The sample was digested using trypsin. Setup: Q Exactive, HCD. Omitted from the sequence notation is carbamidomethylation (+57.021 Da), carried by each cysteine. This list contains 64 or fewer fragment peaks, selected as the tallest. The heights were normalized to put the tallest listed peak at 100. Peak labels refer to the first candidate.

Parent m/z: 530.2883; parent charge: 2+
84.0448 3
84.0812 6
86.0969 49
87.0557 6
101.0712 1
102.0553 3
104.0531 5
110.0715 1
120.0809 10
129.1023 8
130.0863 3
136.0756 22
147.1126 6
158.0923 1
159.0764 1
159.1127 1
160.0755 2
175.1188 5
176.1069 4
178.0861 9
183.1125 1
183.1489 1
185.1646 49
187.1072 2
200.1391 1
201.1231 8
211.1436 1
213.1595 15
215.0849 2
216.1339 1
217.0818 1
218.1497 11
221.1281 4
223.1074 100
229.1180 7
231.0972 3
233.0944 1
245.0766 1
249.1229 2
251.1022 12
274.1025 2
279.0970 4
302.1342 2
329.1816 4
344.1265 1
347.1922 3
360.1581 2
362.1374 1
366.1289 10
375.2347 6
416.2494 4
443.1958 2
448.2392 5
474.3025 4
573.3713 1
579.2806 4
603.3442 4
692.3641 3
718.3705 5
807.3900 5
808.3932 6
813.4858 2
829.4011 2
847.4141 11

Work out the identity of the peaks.
175.1188 = y(1); 375.2347 = y(3); 474.3025 = y(4); 603.3442 = y(5); 718.3705 = y(6); 847.4141 = y(7); 213.1595 = b(2); 158.0923 = y(1)-17; 829.4011 = y(7)-18; 185.1646 = a(2); 84.0448 = Imm-E-18; 86.0969 = Imm-L/I; 102.0553 = Imm-E

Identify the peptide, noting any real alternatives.
LVEDEVSIR
Reliability: 99%
Further peaks fit a co-eluting peptide: SYDLMTEAK (2+, m/z 529.25): 147.1126 = y(1); 218.1497 = y(2); 251.1022 = b(2); 347.1922 = y(3); 366.1289 = b(3); 448.2392 = y(4); 579.2806 = y(5); 692.3641 = y(6); 807.3900 = y(7)